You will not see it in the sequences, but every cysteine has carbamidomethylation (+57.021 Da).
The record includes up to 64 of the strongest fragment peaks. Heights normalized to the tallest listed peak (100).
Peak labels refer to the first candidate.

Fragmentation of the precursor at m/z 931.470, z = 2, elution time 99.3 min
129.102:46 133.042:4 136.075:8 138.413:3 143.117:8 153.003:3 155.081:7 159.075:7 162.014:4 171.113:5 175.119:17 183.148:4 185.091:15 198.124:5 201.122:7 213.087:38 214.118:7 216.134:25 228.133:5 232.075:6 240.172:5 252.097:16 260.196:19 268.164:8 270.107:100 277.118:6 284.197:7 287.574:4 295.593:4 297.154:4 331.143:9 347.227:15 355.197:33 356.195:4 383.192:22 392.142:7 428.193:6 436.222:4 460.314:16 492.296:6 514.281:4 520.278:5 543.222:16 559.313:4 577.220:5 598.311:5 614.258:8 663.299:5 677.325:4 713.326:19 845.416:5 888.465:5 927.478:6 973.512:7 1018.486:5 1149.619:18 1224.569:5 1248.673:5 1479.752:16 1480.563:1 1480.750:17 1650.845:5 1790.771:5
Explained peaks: 260.196 = y2 +KL | 347.227 = y3 +S | 460.314 = y4 +L | 1149.619 = y10 | 1248.673 = y11 +V | 1479.752 = y13 +CA | 213.087 = b2 +DP | 270.107 = b3 +G | 383.192 = b4 +I | 543.222 = b5 +C | 614.258 = b6 +A | 713.326 = b7 +V | 252.097 = b3-H2O | 185.091 = a2 | 355.197 = a4 | 143.117 = internal GI-CO | 155.081 = internal PG | 171.113 = internal GI | 198.124 = internal SK-H2O | 201.122 = internal LS | 216.134 = internal SK | 232.075 = internal CA | 268.164 = internal PGI | 277.118 = internal FE | 331.143 = internal GIC | 356.195 = internal AVAN | 392.142 = internal FED | 428.193 = internal PGIC | 133.042 = imm. C(cam) | 1480.750 = y13 iso1
Shortlist:
1. DPGICAVANFEDILSKL (confidence 0.99)
Calculated monoisotopic mass: 1860.9292 Da; Share of listed intensity explained: 69%; Protein: Uncharacterized protein (PTTT1_LOCUS26110, A0A8J9T723); Location: 277-293; Species: Phaeodactylum tricornutum; Order not fixed by the main ion series: D1-P2, A8-I13, K16-L17

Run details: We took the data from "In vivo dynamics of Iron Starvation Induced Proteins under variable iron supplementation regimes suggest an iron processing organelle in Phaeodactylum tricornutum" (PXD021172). The sample was taken from Phaeodactylum tricornutum. Sample details: material: cells. Enzyme used for proteolysis: trypsin. Mass spectrometer used: Q Exactive Plus.